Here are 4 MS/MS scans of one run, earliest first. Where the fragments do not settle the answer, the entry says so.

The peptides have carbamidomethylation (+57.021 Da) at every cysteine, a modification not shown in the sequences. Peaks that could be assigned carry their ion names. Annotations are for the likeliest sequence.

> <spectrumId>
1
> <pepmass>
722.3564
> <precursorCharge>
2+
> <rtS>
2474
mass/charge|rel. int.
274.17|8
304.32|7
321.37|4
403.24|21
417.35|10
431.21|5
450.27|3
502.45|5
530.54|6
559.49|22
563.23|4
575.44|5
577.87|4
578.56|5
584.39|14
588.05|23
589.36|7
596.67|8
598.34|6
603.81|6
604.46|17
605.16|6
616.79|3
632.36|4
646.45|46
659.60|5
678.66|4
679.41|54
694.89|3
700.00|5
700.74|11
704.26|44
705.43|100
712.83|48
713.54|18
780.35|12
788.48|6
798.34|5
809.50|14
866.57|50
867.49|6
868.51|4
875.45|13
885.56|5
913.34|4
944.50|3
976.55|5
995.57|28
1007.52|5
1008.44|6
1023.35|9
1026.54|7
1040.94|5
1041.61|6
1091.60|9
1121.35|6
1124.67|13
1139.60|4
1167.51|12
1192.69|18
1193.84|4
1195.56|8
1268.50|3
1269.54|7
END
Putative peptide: unknown

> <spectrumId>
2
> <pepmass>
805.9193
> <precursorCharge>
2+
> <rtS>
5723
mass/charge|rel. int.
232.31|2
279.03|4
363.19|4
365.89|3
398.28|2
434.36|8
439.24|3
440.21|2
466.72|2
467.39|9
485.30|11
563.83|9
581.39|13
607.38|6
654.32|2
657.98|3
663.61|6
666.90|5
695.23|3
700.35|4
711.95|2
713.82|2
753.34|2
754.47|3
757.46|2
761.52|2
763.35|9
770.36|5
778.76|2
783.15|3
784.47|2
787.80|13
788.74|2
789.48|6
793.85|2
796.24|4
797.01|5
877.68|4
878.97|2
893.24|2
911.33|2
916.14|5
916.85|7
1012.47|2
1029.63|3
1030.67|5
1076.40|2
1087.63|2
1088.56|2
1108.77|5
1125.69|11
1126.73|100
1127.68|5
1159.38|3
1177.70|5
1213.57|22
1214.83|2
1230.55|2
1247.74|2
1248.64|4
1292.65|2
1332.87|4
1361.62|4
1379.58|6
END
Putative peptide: unknown

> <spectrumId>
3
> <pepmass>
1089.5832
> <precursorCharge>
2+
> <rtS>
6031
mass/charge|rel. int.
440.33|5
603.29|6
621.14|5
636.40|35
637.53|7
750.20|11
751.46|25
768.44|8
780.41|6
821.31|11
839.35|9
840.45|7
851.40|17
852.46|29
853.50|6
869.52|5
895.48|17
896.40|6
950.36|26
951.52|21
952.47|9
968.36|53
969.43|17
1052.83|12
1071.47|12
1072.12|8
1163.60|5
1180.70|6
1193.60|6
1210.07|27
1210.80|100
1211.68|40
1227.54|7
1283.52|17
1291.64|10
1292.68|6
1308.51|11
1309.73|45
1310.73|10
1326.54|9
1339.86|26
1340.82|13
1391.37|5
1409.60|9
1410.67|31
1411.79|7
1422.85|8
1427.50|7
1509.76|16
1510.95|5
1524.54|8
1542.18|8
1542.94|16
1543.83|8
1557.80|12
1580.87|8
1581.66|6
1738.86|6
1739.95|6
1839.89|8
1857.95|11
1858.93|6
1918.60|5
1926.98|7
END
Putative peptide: no confident match

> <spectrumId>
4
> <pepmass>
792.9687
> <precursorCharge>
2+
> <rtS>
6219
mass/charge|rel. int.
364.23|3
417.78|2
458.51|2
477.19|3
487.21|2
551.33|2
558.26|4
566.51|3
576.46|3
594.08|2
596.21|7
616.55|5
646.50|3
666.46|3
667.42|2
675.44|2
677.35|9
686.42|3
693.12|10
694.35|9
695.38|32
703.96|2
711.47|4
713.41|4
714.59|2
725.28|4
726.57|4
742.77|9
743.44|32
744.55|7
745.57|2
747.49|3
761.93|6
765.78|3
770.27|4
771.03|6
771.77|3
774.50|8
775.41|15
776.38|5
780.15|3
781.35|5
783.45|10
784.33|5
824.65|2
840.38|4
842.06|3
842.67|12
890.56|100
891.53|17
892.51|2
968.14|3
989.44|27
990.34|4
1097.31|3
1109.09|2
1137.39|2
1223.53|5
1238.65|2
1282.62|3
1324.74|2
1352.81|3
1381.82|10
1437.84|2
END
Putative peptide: no peptide assigned

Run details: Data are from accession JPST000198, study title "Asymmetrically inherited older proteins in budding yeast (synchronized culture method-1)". Taxonomy: Saccharomyces cerevisiae. The study looks for older proteins that are asymmetrically kept by budding yeast mother cells during division. Cells were synchronized in G1 with alpha-factor mating pheromone, then grown through one cycle while newly made proteins were labelled with a stable isotope amino acid. Mother and daughter cells were then separated and analysed in three datasets, each split into fractions. Conditions of this sample: material: mother cells; treatment: alpha-factor synchronization; time: one cell cycle after G1 release; fraction: fraction 2. Protease used: trypsin. Mass spectrometer: LTQ Orbitrap. MS2 resolution: low (0.5 m/z tolerance).